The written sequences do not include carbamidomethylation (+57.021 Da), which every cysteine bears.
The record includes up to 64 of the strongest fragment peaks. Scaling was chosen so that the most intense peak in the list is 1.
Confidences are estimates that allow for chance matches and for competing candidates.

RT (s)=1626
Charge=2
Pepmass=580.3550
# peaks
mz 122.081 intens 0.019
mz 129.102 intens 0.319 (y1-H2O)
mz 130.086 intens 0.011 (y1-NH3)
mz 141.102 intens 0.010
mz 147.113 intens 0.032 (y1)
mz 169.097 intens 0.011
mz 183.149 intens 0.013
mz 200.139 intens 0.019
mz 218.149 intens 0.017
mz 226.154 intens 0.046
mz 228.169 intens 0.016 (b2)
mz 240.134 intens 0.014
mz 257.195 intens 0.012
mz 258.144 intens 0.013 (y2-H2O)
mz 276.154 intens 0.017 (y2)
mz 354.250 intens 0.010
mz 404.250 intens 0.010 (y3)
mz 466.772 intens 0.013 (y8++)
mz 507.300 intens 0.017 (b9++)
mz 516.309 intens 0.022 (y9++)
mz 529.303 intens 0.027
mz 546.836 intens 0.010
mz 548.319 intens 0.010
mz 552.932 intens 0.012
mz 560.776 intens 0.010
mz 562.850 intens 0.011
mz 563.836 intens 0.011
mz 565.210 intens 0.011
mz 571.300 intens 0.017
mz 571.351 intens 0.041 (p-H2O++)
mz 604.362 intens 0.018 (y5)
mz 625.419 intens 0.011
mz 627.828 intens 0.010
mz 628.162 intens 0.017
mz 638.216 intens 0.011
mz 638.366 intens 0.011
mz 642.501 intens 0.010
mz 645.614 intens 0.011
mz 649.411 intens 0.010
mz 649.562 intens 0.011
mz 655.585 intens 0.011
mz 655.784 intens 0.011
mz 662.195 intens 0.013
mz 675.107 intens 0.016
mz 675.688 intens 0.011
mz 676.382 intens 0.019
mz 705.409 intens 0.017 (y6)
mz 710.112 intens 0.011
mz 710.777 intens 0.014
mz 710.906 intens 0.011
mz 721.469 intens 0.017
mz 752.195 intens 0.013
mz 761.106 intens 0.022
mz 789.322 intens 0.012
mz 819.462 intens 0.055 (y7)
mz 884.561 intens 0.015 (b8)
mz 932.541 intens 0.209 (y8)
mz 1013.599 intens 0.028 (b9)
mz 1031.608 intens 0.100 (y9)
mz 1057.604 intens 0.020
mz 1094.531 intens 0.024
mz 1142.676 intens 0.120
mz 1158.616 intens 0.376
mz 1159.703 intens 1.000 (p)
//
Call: KVLNTSLKEK
Posterior probability: 99%
Formula: C51H94N14O16
Precursor error: -1.5 ppm
Backbone bonds with an ion: 8 of 9
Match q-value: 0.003
Protein: Gamma-interferon-inducible protein 16 (IFI16, Q16666)
Location: 243-252
Species: Homo sapiens
Observed mass: 1158.695 Da
Stretches of unproven order: S6-L7

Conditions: Sampled organism(s): Homo sapiens. Data were acquired on peptides that had not been treated with a protease. The spectra were recorded on Orbitrap Fusion Lumos.